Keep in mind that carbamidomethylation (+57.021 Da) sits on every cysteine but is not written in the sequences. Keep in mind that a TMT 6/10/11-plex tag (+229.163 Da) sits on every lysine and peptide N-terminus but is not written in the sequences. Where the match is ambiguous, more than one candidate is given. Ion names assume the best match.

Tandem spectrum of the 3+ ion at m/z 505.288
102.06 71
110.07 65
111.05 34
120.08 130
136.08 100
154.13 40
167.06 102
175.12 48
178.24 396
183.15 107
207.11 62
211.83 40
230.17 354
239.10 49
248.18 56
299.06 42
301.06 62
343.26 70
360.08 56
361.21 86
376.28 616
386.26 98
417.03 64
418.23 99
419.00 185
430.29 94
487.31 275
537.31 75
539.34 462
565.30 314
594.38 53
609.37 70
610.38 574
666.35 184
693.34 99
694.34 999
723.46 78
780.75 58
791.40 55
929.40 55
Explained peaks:
376.28 → y1 +K
539.34 → y2 +Y
610.38 → y3 +A
723.46 → y4 +L
361.21 → b1 +M
418.23 → b2 +G
565.30 → b3 +F
694.34 → b4 +E
791.40 → b5 +P
537.31 → a3
666.35 → a4
102.06 → imm. E
120.08 → imm. F
136.08 → imm. Y
230.17 → whole tag
Suggested sequence: MGFEPLAYK - 99%
Modifications: only the fixed ones
Calculated monoisotopic mass: 1512.8416 Da
Matched intensity: 65%
Cleavages seen: 8 of 8
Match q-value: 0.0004
Protein: 4-hydroxyphenylpyruvate dioxygenase (HPD, A0ABI7Z1G3)
Residues: 40-48
Observed mass: 1512.842 Da
Order taken from the database: none

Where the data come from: Organism of origin: Felis catus. Sample details: material: kidney medulla. The digesting enzyme was trypsin. The data come from Orbitrap Fusion Lumos.